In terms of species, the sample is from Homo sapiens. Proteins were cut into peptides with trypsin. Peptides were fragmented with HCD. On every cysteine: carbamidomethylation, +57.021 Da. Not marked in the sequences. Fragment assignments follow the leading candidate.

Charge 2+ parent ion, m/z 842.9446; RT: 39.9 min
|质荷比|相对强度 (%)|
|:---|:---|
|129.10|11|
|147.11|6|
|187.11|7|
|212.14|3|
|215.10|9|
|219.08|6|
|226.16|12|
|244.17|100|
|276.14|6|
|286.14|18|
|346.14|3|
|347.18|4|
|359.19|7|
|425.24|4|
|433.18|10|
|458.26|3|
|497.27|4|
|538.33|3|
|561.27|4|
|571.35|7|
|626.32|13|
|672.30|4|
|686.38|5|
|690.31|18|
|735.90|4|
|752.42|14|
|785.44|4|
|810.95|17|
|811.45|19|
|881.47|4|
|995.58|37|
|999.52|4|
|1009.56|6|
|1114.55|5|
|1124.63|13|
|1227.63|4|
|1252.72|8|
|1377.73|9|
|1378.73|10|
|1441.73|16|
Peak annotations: y1 at 147.11, y2 at 244.17, y3 at 359.19, y4 at 458.26, y5 at 571.35, y6 at 686.38, y7 at 785.44, y9 at 995.58, y10 at 1124.63, y11 at 1252.72, y13++ at 735.90, b2 at 215.10, b3 at 286.14, b4 at 433.18, b5 at 561.27, b6 at 690.31, b9 at 999.52, b10 at 1114.55, b11 at 1227.63, b13 at 1441.73, y1-H2O at 129.10, y2-H2O at 226.16, b5-CH4SO at 497.27, b6-CH4SO at 626.32, b6-H2O at 672.30, b13-CH4SO at 1377.73, a2 at 187.11, precursor-CH4SO++ at 810.95, int AM(ox) at 219.08, int M(ox)K at 276.14, int AM(ox)K at 347.18, int PLVD at 425.24, int PLVDI at 538.33, precursor-CH4SO++ isotope at 811.45, b13-CH4SO isotope at 1378.73
Ranking:
#1 DVAM(ox)KEPLVDIVDPK: 99%
Error: -0.4 ppm | Matched intensity: 93% | Source protein: Protein arginine N-methyltransferase 8 (PRMT8, Q9NR22) | Taxon: Homo sapiens | Neutral mass: 1683.875 Da | Residues the ladder does not order: D1-V2, P7-L8